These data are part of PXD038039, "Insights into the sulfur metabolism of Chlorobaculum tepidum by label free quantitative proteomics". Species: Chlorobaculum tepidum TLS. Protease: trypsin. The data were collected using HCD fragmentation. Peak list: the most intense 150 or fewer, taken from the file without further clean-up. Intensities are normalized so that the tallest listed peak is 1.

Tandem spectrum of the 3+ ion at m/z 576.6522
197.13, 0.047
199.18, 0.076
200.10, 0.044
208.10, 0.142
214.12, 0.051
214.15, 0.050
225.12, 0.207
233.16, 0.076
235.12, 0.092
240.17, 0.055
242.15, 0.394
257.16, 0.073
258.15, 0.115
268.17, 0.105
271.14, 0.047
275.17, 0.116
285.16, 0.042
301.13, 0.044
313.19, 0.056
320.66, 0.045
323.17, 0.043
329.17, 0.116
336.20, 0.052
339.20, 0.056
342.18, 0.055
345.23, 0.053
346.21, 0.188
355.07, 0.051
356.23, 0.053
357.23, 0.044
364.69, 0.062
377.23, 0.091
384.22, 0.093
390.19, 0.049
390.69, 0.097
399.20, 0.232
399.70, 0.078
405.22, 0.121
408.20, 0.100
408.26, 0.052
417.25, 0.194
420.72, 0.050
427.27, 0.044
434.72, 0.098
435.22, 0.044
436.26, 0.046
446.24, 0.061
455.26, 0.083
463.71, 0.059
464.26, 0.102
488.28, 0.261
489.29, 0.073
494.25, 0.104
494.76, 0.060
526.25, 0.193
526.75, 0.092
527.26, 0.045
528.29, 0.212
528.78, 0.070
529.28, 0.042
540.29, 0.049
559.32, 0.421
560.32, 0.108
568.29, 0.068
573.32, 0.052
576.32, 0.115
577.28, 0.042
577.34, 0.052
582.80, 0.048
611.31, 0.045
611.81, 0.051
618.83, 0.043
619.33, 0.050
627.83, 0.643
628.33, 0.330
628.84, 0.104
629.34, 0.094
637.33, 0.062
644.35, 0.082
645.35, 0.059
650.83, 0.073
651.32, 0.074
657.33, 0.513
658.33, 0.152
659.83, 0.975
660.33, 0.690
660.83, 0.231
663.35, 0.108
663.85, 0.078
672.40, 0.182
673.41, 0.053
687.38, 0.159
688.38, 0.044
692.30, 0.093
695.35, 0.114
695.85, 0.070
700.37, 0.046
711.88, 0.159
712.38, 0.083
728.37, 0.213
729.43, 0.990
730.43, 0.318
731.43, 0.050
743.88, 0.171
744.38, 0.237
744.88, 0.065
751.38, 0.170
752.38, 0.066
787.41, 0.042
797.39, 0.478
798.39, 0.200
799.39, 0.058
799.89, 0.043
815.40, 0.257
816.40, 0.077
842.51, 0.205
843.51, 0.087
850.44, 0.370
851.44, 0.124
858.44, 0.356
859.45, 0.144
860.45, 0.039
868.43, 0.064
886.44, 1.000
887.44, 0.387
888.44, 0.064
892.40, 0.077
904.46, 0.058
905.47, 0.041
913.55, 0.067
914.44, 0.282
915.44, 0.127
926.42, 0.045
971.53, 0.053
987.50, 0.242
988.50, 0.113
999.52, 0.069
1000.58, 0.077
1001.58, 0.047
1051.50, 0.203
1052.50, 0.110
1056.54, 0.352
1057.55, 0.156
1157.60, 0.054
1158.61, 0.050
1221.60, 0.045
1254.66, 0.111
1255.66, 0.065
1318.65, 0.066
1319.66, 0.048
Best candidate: RVTGNEASAIGLAAAAQK (99%)
Modifications: none | Elemental formula: C72H126N24O25 | Calculated mass: 1726.9326 Da | Bond coverage: 13 of 17 | Taxon: Chlorobaculum tepidum | Order not shown by the fragments: R1-T3, G4-N5, Q17-K18
Peak assignments: 886.44 is b9, 729.43 is y8, 657.33 is b6, 797.39 is b8-H2O, 559.32 is y6, 887.44 is b9 13C, 858.44 is a9, 1056.54 is b11, 730.43 is y8 13C, 488.28 is y5, 815.40 is b8, 399.20 is b8-H2O++, 728.37 is b7, 528.29 is b5, 842.51 is y9, 798.39 is b8-H2O 13C, 417.25 is y4, 346.21 is y3, 672.40 is y7, 1057.55 is b11 13C, 658.33 is b6 13C, 859.45 is a9 13C, 275.17 is y2, 329.17 is b6++, 258.15 is y2-NH3, 560.32 is y6 13C, 408.20 is b8++, 434.72 is b9-H2O++, 629.34 is a6, 843.51 is y9 13C, 399.70 is b8-H2O++ 13C, 816.40 is b8 13C, 1000.58 is y11, 257.16 is y2-H2O, 489.29 is y5 13C, 528.78 is b11++, 999.52 is b10, 913.55 is y10, 888.44 is b9 13C2, 868.43 is b9-H2O, 364.69 is b7++, 799.39 is b8-H2O 13C2, 313.19 is int GLAA, 342.18 is int AAAQ, 673.41 is y7 13C, 971.53 is a10, 214.12 is int AAA, 731.43 is y8 13C2, 271.14 is int AAQ, 1001.58 is y11 13C, 700.37 is a7, 320.66 is b6-NH3++, 435.22 is b9-H2O++ 13C, 357.23 is b3, 200.10 is int AQ, 285.16 is int AAAA, 787.41 is a8, 860.45 is a9 13C2
Another precursor seems to contribute: IQPAPGLHYNTTM[Oxidation]LR [z=3] - 242.15 is b2, 339.20 is b3, 637.33 is y5, 751.38 is y6, 914.44 is y7, 1051.50 is y8, 1221.60 is y10, 1318.65 is y11